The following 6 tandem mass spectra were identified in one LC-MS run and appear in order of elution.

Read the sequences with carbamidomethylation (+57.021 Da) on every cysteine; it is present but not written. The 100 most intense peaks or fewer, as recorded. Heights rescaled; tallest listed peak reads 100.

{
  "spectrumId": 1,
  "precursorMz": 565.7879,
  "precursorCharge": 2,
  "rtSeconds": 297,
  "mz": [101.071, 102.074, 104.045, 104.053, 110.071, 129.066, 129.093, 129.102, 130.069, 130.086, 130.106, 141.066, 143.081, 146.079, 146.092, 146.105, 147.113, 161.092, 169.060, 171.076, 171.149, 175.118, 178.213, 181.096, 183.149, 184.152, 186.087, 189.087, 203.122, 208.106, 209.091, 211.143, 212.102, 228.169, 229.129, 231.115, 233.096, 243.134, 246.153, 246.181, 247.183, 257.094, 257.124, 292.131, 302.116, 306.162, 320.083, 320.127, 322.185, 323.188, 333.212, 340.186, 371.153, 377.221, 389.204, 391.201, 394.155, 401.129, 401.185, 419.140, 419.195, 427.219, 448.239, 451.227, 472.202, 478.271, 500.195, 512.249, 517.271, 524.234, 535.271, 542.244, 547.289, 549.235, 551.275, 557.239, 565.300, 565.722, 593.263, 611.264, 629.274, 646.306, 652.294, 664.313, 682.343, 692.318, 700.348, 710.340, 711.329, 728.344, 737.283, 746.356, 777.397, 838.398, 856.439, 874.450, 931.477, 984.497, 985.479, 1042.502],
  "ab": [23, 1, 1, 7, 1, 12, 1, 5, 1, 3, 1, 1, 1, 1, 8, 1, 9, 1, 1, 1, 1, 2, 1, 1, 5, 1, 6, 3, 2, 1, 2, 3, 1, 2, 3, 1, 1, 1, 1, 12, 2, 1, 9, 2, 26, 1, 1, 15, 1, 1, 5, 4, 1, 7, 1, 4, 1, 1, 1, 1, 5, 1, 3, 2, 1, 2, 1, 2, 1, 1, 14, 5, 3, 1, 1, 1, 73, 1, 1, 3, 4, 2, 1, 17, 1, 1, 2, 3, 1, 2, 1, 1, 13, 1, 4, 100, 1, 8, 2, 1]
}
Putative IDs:
#1 AGQPLESDSVK | 0.99
Peak annotations:
a2 101.071
a2 iso1 102.074
b2 129.066
y1-H2O 129.102
b2 iso1 130.069
y1-NH3 130.086
y1-H2O iso1 130.106
y1 147.113
int PL-CO 183.149
int PL-CO iso1 184.152
int GQ 186.087
int PL 211.143
y2-H2O 228.169
a3 229.129
int LE 243.134
y2 246.181
y2 iso1 247.183
b3 257.124
y3 333.212
int PLE 340.186
y7 2+ 389.204
int ESDS 419.140
int PLES 427.219
y4 448.239
y5 535.271
int PLESD 542.244
int PLESDS 629.274
y6-H2O 646.306
y6 664.313
y7 777.397
y8-H2O 856.439
y8 874.450
y9-H2O 984.497
y9-NH3 985.479
y10-NH3 1042.502

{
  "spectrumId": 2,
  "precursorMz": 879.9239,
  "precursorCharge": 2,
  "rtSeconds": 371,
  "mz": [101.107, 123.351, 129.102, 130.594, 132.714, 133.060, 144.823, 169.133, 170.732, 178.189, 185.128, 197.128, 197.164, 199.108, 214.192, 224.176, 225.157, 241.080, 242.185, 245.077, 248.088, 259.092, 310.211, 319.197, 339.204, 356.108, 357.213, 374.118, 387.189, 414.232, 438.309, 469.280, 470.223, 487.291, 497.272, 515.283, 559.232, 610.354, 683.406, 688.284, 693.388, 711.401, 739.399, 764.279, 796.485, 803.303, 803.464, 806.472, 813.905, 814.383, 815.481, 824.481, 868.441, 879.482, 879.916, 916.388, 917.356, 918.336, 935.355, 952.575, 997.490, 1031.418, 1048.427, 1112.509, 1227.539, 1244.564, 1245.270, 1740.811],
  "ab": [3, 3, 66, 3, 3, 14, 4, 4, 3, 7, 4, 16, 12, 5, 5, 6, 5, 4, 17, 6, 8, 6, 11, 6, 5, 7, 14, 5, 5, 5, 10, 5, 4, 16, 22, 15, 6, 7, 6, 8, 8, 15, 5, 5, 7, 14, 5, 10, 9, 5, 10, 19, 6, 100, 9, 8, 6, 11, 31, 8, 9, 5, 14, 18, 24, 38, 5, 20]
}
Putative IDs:
#1 KLDGTPVIKGDEEEDN | 0.99
Peak annotations:
a1 101.107
y1 133.060
int PV-CO 169.133
int PV 197.128
int TP 199.108
a2 214.192
b2-H2O 224.176
b2-NH3 225.157
int EE-H2O 241.080
b2 242.185
int DE 245.077
y2 248.088
int EE 259.092
int PVI 310.211
b3-H2O 339.204
int DEE-H2O 356.108
b3 357.213
int DEE 374.118
int LDGT 387.189
b4 414.232
int PVIK 438.309
b5-H2O 497.272
b5 515.283
int PVIKGD 610.354
a7 683.406
b7-H2O 693.388
b7 711.401
a8 796.485
b8-H2O 806.472
b15 2+ 813.905
b8 824.481
precursor 2+ 879.916
y8-H2O 917.356
y8-NH3 918.336
y8 935.355
b9 952.575
y9-NH3 1031.418
y9 1048.427
y11-NH3 1227.539
y11 1244.564

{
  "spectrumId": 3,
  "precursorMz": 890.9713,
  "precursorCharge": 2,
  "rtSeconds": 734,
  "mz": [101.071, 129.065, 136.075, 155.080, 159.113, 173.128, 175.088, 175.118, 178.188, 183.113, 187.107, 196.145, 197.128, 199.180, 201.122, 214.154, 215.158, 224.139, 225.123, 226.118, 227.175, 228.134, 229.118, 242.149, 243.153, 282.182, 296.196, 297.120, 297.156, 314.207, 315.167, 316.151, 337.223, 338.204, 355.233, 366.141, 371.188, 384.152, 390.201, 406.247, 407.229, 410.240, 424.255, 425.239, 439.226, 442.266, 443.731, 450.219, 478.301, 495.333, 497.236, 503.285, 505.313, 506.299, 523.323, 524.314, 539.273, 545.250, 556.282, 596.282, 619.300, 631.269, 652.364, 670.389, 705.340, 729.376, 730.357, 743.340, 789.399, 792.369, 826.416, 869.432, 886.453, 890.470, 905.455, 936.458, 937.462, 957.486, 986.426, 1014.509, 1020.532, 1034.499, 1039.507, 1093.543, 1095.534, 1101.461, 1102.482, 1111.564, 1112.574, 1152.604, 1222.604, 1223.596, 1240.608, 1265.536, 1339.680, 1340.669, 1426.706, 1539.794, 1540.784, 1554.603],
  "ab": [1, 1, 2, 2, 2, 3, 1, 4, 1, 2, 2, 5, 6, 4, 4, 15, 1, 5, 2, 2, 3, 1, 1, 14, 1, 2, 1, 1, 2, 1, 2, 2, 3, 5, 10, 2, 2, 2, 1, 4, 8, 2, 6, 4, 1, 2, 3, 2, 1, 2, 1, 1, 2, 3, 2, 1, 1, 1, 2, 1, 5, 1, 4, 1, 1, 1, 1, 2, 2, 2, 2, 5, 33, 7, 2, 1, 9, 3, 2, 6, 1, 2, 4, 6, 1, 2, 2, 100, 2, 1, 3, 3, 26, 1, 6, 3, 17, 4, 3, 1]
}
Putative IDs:
#1 QLLSVEPGAPGLGNCLR | 0.99
Peak annotations:
a1 101.071
int GA 129.065
int PG 155.080
int SV-CO 159.113
int LS-CO 173.128
y1 175.118
int LS-H2O 183.113
int SV 187.107
int LL-CO 199.180
int LS 201.122
a2 214.154
a2 iso1 215.158
b2-H2O 224.139
b2-NH3 225.123
int PGA 226.118
int LL 227.175
int GLG 228.134
int VE 229.118
b2 242.149
b2 iso1 243.153
int LLS-H2O 296.196
int LLS 314.207
int SVE 316.151
b3-H2O 337.223
b3-NH3 338.204
b3 355.233
b4-H2O 424.255
b4-NH3 425.239
int PGLGN 439.226
b4 442.266
y8 2+ 443.731
b5-H2O 523.323
b5-NH3 524.314
y4-NH3 545.250
y11 2+ 556.282
y5 619.300
b6-H2O 652.364
y14-NH3 2+ 705.340
y7 789.399
y8-NH3 869.432
y8 886.453
y9 957.486
y10 1014.509
y11 1111.564
y11 iso1 1112.574
y12-H2O 1222.604
y12 1240.608
y13 1339.680
y14 1426.706
y15 1539.794

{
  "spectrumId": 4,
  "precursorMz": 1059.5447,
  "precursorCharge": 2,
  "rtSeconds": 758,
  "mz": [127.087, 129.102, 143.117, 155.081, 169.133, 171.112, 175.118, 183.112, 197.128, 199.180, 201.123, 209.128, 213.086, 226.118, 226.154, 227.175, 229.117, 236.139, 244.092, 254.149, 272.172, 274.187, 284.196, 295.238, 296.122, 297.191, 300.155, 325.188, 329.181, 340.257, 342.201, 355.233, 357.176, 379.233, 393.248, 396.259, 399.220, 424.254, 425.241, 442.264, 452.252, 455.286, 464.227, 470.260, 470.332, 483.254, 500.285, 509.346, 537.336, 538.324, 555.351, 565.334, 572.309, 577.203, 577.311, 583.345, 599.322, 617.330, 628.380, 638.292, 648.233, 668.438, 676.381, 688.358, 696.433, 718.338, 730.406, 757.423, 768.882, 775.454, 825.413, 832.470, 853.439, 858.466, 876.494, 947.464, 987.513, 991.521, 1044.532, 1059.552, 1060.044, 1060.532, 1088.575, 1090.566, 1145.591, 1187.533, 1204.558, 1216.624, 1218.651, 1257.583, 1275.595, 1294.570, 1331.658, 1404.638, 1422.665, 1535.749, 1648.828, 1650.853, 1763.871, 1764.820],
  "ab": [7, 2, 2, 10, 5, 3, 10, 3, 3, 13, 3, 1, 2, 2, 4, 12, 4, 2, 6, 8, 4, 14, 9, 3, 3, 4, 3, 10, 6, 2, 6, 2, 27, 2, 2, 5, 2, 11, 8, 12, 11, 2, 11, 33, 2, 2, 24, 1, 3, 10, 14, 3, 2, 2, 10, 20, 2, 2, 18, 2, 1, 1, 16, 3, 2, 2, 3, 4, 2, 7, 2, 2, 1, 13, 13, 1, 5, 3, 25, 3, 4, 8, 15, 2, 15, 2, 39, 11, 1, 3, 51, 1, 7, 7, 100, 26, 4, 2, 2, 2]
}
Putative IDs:
#1 ILGADLIFACGETEKPEVR | 0.99
Peak annotations:
int LG-CO 143.117
int LG 171.112
y1 175.118
a2 199.180
int DL-CO 201.123
int KP 226.154
b2 227.175
int DL 229.117
int GAD 244.092
y2 274.187
b3 284.196
int ADL 300.155
int DLI 342.201
b4 355.233
int LGAD 357.176
a5 442.264
b5-H2O 452.252
b5 470.260
y4-NH3 483.254
y4 500.285
a6 555.351
b6-H2O 565.334
b6 583.345
y5 628.380
b7 696.433
y6 757.423
y7 858.466
y8 987.513
y9 1044.532
precursor 2+ 1059.552
precursor 2+ iso1 1060.044
y10-NH3 1187.533
y10 1204.558
y11-H2O 1257.583
y11 1275.595
y12-H2O 1404.638
y12 1422.665
y13 1535.749
y14 1648.828
y15 1763.871

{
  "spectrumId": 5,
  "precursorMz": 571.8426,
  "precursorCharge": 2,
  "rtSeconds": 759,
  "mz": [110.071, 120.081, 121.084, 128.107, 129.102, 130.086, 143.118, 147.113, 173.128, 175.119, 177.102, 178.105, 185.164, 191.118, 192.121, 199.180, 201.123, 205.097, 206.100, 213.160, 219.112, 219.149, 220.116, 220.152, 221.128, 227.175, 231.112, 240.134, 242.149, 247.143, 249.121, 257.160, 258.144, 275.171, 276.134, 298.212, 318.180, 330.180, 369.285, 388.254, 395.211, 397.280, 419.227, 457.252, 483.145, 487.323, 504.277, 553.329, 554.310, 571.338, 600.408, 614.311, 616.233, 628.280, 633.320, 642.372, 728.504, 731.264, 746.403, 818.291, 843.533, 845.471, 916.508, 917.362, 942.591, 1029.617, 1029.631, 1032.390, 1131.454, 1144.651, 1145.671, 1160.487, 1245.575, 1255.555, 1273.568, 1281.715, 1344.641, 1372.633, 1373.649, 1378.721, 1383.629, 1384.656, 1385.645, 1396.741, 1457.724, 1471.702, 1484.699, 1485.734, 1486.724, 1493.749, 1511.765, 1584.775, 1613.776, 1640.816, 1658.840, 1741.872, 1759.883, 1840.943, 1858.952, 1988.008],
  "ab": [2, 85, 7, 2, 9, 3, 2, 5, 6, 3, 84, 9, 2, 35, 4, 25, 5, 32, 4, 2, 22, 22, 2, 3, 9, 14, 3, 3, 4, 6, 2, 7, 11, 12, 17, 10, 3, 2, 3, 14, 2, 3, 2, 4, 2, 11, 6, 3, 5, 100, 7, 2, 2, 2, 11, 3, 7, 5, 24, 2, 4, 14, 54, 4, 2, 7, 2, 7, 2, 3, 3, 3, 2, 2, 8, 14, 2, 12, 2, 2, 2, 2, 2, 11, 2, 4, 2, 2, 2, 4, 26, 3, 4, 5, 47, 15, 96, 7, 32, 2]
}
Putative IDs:
#1 LIAVLESIER | 0.99
Peak annotations:
y1 175.119
a2 199.180
b2 227.175
b3 298.212
a4 369.285
b4 397.280
y4 504.277
y5 633.320
y6 746.403
y7 845.471
y8 916.508

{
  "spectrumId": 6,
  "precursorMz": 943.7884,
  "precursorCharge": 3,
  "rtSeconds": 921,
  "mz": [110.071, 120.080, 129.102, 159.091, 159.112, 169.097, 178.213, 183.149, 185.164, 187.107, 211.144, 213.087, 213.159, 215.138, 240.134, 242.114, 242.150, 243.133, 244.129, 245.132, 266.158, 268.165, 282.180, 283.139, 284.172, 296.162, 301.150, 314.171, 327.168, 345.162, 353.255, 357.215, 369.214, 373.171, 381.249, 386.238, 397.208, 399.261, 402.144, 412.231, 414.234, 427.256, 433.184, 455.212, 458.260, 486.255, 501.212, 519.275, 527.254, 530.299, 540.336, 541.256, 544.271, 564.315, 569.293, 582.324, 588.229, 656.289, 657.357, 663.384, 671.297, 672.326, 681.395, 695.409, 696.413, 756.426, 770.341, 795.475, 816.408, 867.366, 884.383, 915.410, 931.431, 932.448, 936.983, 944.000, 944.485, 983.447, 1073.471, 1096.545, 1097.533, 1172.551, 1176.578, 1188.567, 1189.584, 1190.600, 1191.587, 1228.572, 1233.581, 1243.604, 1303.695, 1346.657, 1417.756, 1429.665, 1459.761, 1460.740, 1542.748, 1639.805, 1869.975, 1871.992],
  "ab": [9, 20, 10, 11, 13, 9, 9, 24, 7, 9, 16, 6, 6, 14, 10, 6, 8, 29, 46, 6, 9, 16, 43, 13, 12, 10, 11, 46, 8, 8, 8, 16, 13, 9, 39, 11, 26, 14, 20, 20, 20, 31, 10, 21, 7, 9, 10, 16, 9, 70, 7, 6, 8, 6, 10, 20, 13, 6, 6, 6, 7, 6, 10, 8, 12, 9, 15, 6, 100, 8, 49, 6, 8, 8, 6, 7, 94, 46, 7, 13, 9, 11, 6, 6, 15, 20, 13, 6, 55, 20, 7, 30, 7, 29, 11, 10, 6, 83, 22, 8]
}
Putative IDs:
#1 SGVLEWCTGTVPIGEFLVNNEDGAHK | 0.99
Peak annotations:
immonium H 110.071
immonium F 120.080
y1-H2O 129.102
immonium W 159.091
b3 244.129
b3 iso1 245.132
y2-H2O 266.158
int PIG 268.165
y2 284.172
b4 357.215
int PIGE 397.208
y4 412.231
a5 458.260
b5 486.255
y5 527.254
int PIGEF 544.271
y6 656.289
int PIGEFL 657.357
b6 672.326
y7 770.341
y8-NH3 867.366
y8 884.383
b8-H2O 915.410
y9 983.447
b10-H2O 1073.471
y10 1096.545
y21 2+ 1172.551
y22-NH3 2+ 1228.572
y11 1243.604
y13 1429.665
y14 1542.748
y15 1639.805

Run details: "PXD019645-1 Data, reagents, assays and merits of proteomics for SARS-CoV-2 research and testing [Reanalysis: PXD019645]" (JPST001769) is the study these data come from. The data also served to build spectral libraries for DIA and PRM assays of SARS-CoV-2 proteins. Digestion: trypsin. Acquisition was done on Orbitrap Fusion Lumos.